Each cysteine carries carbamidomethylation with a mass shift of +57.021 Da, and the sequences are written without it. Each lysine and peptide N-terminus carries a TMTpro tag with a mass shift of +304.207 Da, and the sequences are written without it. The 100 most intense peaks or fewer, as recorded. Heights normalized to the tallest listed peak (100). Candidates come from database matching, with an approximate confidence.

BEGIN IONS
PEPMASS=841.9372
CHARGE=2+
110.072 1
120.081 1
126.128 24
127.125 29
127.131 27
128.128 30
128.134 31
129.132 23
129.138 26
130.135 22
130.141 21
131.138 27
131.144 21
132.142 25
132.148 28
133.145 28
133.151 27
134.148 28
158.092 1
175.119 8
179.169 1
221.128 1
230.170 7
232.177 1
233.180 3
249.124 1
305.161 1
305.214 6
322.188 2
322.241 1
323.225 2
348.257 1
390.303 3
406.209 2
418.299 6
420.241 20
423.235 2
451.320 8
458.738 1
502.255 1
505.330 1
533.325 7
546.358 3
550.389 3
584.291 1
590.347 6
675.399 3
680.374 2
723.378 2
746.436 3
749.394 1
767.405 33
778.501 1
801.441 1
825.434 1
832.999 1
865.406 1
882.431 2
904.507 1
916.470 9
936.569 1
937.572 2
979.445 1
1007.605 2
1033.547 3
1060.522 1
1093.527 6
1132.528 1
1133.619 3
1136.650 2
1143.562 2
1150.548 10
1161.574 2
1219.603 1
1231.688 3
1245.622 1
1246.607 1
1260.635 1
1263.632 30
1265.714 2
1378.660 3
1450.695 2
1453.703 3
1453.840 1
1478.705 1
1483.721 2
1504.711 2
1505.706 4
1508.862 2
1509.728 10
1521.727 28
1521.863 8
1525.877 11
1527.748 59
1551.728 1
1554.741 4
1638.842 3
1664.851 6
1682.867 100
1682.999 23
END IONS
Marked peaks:
* 175.119 = y1 +R
* 322.188 = y2 +F
* 423.235 = y3 +T
* 680.374 = y6 +GTV
* 767.405 = y7 +S
* 882.431 = y8 +D
* 1093.527 = y10 +PN
* 1150.548 = y11 +G
* 1263.632 = y12 +L
* 420.241 = b1 +D
* 533.325 = b2 +L
* 590.347 = b3 +G
* 801.441 = b5 +PN
* 916.470 = b6 +D
* 1060.522 = b8 +SG
* 1161.574 = b9 +T
* 1260.635 = b10 +V
* 158.092 = y1-17
* 305.161 = y2-17
* 406.209 = y3-17
* 749.394 = y7-18
* 865.406 = y8-17
* 979.445 = y9-17
* 1132.528 = y11-18
* 1245.622 = y12-18
* 1246.607 = y12-17
* 1143.562 = b9-18
* 505.330 = a2
* 1682.867 = precursor
* 120.081 = F immonium
* 305.214 = cleaved tag
* 126.128 = tag reporter
* 127.125 = tag reporter
* 127.131 = tag reporter
* 128.128 = tag reporter
* 128.134 = tag reporter
* 129.132 = tag reporter
* 129.138 = tag reporter
* 130.135 = tag reporter
* 130.141 = tag reporter
* 131.138 = tag reporter
* 131.144 = tag reporter
* 132.142 = tag reporter
* 132.148 = tag reporter
* 133.145 = tag reporter
* 133.151 = tag reporter
* 134.148 = tag reporter
Best match: DLGPNDSGTVTFR
Confidence: firm
Modifications: only the fixed ones; Theoretical neutral mass: 1681.8596 Da; Error: +0.1 ppm; Cleavages seen: 11 of 12; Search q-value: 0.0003; Protein: Obscurin-like (LOC103049927, A0A9F5IZZ2); Neutral mass: 1681.860 Da; Residues the ladder does not order: P4-N5

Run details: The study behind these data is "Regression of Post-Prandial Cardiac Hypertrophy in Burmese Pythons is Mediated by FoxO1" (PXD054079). The sample comes from Python bivittatus. The digesting enzyme was trypsin. MS/MS acquired on Q Exactive HF-X. These are deconvoluted peaks, so an ion of higher charge, the precursor included, can appear at its 1+ m/z.